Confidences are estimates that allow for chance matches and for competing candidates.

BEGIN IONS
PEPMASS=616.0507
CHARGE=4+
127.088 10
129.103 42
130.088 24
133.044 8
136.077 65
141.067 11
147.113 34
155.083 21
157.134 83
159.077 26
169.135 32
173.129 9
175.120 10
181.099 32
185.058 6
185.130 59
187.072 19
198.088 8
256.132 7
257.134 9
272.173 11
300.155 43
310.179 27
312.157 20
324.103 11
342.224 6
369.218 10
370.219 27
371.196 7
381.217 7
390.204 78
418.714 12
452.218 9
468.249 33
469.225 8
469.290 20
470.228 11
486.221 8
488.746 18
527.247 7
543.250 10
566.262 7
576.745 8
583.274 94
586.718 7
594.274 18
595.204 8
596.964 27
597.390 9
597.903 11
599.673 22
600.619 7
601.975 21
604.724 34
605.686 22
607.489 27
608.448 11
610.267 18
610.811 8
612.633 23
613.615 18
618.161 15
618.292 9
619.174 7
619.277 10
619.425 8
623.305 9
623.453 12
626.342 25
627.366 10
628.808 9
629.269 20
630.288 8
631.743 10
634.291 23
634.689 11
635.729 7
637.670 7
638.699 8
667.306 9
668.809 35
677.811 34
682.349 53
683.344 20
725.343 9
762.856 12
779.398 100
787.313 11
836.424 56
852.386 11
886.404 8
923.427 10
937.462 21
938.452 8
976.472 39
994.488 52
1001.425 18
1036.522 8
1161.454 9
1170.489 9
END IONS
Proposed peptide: LADADGKEHVAC[Carbamidomethyl]SIGTGPVDSAYK, 0.99
Mods: carbamidomethylation on C12; Monoisotopic mass: 2460.1591 Da; Precursor mass error: +5.9 ppm; Intensity explained: 61%; Backbone bonds with an ion: 19 of 23; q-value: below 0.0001; Neutral mass: 2460.174 Da; Stretches of unproven order: L1-A2, K7-H9, A11-C12
Marked peaks: {"127.09": "int GP-CO", "129.10": "y1-H2O", "130.09": "y1-NH3", "133.04": "imm(C(cam))", "136.08": "imm(Y)", "141.07": "int GT-H2O", "147.11": "y1", "155.08": "int GP", "157.13": "a2", "159.08": "int GT", "185.13": "b2", "187.07": "int AD", "256.13": "int TGP", "300.16": "b3", "310.18": "y2", "312.16": "int PVD", "371.20": "b4", "381.22": "y3", "390.20": "y7(2+)", "418.71": "y8(2+)", "452.22": "b13(3+)", "468.25": "y4", "469.23": "b9(2+)", "470.23": "int PVDSA", "486.22": "b5", "488.75": "y10-H2O(2+)", "543.25": "b6", "583.27": "y5", "634.29": "b12(2+)", "668.81": "b13-H2O(2+)", "677.81": "b13(2+)", "682.35": "y6", "725.34": "b14-H2O(2+)", "762.86": "b15(2+)", "779.40": "y7", "836.42": "y8", "937.46": "y9", "976.47": "y10-H2O", "994.49": "y10", "1036.52": "b10"}

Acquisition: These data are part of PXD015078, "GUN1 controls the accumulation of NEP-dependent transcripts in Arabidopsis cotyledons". The analysed material came from Arabidopsis thaliana. Conditions of this sample: strain: Col-0; genotype: wild type; material: seedlings (cotyledons); treatment: lincomycin; time: 6 days after sowing; extract: soluble protein fraction. Digested with trypsin. Instrument | Q Exactive.